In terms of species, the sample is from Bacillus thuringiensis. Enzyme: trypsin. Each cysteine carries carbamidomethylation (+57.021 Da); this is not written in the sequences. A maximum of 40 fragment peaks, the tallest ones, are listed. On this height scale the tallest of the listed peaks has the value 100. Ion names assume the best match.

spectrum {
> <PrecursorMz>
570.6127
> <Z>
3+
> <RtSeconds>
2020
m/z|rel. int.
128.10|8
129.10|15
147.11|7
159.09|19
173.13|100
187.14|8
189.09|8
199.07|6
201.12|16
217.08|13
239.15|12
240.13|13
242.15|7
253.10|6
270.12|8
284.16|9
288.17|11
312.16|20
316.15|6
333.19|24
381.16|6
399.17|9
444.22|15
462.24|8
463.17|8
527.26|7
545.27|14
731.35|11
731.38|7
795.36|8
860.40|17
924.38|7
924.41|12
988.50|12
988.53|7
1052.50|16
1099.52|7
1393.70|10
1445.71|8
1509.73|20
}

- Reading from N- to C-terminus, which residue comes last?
  K, lysine.

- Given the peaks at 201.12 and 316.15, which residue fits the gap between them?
  With a residue mass of 115.03, aspartate (D) matches the gap of 115.03.

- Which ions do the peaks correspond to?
  129.10,y1-H2O
147.11,y1
159.09,W immonium
173.13,a2
189.09,internal DT-CO
201.12,b2
217.08,internal DT
242.15,internal IQ
316.15,b3
333.19,y2
444.22,y3-H2O
462.24,y3
463.17,internal EWM(ox)
545.27,y4-CH4SO
731.35,y5-CH4SO
795.36,y5
924.38,y6
1052.50,y7
1445.71,y11-CH4SO
1509.73,y11

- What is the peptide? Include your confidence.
  SLDTIQKEWM(ox)EWK (prob. 95%) or SLDTIQKEW(ox)MEWK (prob. 5%)

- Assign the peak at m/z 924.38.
  m/z 924.38 is identified as y6, representing the last 6 residues (EWMEWK), charge 1+.

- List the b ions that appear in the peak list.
  b2 and b3.

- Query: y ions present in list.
  y1, y2, y3, y5, y6, y7 and y11.